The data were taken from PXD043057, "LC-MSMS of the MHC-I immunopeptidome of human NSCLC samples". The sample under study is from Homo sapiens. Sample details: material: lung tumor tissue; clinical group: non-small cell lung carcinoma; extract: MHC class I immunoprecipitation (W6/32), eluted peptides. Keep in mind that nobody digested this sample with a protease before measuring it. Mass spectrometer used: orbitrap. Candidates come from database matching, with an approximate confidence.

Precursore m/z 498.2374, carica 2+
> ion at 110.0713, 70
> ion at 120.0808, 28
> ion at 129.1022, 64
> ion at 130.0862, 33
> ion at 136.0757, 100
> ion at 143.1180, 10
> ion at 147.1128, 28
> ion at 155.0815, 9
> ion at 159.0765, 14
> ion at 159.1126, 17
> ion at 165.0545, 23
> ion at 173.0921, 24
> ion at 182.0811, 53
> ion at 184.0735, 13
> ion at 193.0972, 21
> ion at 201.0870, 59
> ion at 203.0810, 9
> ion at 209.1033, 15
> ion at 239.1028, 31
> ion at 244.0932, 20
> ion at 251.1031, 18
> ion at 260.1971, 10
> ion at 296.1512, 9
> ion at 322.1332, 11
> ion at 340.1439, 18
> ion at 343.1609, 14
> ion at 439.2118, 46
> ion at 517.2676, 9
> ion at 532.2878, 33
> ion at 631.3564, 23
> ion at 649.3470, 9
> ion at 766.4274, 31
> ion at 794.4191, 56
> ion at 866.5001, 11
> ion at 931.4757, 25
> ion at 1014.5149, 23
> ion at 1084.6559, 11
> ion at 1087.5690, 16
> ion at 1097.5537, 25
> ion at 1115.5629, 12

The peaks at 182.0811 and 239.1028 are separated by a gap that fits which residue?
Delta = 57.0217; match: glycine (G) (residue mass 57.0215).

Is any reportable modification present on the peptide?
No, there is none to report.

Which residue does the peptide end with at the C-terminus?
The residue is tyrosine (Y).

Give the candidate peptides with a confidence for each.
AEVDQITGY [high]

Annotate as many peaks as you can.
y1 182.08, y2 239.10, y3 340.14, b2 201.09, a2 173.09, VDQ internal 343.16, immonium Y 136.08

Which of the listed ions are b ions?
b2.

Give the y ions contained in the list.
y1, y2 and y3.

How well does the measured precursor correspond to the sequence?
The computed m/z is 498.2376; the error is therefore -0.5 ppm.

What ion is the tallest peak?
m/z 136.0757, ion immonium Y, the immonium ion of tyrosine.